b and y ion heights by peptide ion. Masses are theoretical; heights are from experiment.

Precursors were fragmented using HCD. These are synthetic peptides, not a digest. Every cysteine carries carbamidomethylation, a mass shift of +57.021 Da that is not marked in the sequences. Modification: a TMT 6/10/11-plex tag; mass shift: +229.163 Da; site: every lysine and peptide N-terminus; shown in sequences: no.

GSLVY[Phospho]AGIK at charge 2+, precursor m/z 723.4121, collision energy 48
287.192|44 <b1>
374.224|96 <b2>
376.276|85 <y1>
487.308|100 <b3>
489.360|17 <y2>
546.381|28 <y3>
586.376|67 <b4>
617.418|23 <y4>
829.406|15 <b5>
860.448|6 <y5>
900.443|6 <b6>
957.464|8 <b7>
1070.548|2 <b8>

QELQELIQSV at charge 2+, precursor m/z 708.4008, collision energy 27
118.086|8 <y1>
205.118|15 <y2>
333.177|36 <y3>
446.261|6 <y4>
487.271|4 <b2>
600.355|10 <b3>
728.414|16 <b4>
857.457|83 <b5>
970.541|100 <b6>
1083.625|89 <b7>
1211.683|12 <b8>

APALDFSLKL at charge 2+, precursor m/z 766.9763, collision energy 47
301.207|100 <b1>
398.260|15 <b2>
469.297|31 <b3>
489.360|43 <y2>
582.381|13 <b4>
602.444|16 <y3>
689.476|17 <y4>
697.408|41 <b5>
836.544|13 <y5>
844.477|9 <b6>
931.509|9 <b7>
951.571|5 <y6>
1064.655|4 <y7>
1232.745|7 <y9>

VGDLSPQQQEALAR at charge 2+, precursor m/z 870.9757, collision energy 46
175.119|56 <y1>
246.156|10 <y2>
329.239|23 <b1>
359.240|6 <y3>
386.260|12 <b2>
430.277|22 <y4>
501.287|100 <b3>
559.320|4 <y5>
614.371|20 <b4>
687.378|3 <y6>
701.403|34 <b5>
926.514|6 <b7>
1040.548|5 <y9>
1054.573|2 <b8>
1127.580|2 <y10>
1240.664|5 <y11>
1412.713|1 <y13>

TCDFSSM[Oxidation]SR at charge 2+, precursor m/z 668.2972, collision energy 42
175.119|46 <y1>
262.151|21 <y2>
331.218|19 <b1>
491.249|12 <b2>
606.275|100 <b3>
730.319|3 <y6>
753.344|22 <b4>
840.376|23 <b5>
927.408|17 <b6>

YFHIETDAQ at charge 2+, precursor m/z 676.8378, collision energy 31
147.076|17 <y1>
218.114|10 <y2>
333.140|1 <y3>
393.234|7 <b1>
395.726|16 <b4(2+)>
434.188|2 <y4>
460.247|44 <b5(2+)>
510.771|12 <b6(2+)>
540.302|27 <b2>
568.285|100 <b7(2+)>
603.803|20 <b8(2+)>
677.361|78 <b3>
790.445|16 <b4>
919.488|11 <b5>
1020.535|2 <b6>
1135.562|10 <b7>
1206.599|4 <b8>

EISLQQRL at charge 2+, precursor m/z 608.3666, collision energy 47
132.102|4 <y1>
288.203|8 <y2>
359.213|76 <b1>
416.262|6 <y3>
472.297|45 <b2>
542.819|3 <b7(2+)>
544.320|9 <y4>
559.329|100 <b3>
657.404|4 <y5>
672.413|28 <b4>
744.436|24 <y6>
800.472|12 <b5>
857.520|11 <y7>

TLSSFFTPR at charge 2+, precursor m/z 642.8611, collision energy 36
175.119|41 <y1>
272.172|46 <y2>
331.218|53 <b1>
373.219|10 <y3>
444.302|26 <b2>
520.288|9 <y4>
531.334|22 <b3>
618.366|58 <b4>
667.356|11 <y5>
754.388|17 <y6>
765.434|100 <b5>
841.420|41 <y7>
912.503|71 <b6>
954.504|47 <y8>
1013.551|46 <b7>